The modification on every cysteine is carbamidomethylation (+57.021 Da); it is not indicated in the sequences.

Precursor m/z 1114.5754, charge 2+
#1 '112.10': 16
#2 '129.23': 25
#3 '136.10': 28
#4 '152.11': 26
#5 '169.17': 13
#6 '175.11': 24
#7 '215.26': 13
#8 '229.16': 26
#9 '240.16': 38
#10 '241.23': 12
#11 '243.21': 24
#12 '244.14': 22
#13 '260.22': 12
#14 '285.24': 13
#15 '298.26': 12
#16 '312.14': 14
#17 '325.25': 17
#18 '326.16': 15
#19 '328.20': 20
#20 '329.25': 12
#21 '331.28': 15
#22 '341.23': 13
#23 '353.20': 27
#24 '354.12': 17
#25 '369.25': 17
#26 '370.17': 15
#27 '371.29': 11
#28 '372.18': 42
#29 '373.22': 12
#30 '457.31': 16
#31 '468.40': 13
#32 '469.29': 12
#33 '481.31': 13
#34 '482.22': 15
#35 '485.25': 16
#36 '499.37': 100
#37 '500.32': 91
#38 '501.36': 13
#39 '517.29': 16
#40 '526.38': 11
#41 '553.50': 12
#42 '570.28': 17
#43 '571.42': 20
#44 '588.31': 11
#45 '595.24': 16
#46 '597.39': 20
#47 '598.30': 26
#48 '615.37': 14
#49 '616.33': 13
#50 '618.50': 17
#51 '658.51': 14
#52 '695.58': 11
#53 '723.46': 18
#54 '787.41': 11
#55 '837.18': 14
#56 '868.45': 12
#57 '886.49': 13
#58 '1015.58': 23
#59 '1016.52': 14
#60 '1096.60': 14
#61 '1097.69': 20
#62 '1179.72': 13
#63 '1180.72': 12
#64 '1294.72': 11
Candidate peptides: {"LEEIIQAHDGHNLNVQLER": "90%"}
PTMs: none; Theoretical neutral mass: 2227.1345 Da; Mass error: +0.8 ppm; Intensity explained: 17%; Cleavages seen: 7 of 18; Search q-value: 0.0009; Precursor neutral mass: 2227.136 Da; Order not fixed by the main ion series: L1-E2, Q6-H8, G10-E18
Assigned peaks: y1 at 175.11; y10 at 1179.72; y11 at 1294.72; b2 at 243.21; b3 at 372.18; b4 at 485.25; b5 at 598.30; a4 at 457.31; a5 at 570.28; b3 isotope at 373.22; y10 isotope at 1180.72

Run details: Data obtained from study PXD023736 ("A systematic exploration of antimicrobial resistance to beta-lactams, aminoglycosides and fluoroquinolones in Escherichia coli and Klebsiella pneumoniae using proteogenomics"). The sample derives from Escherichia coli. Peptides were generated by digestion with trypsin. Spectra were recorded on Orbitrap Fusion Lumos using HCD fragmentation. The fragment scans are low resolution (about ±0.5 m/z).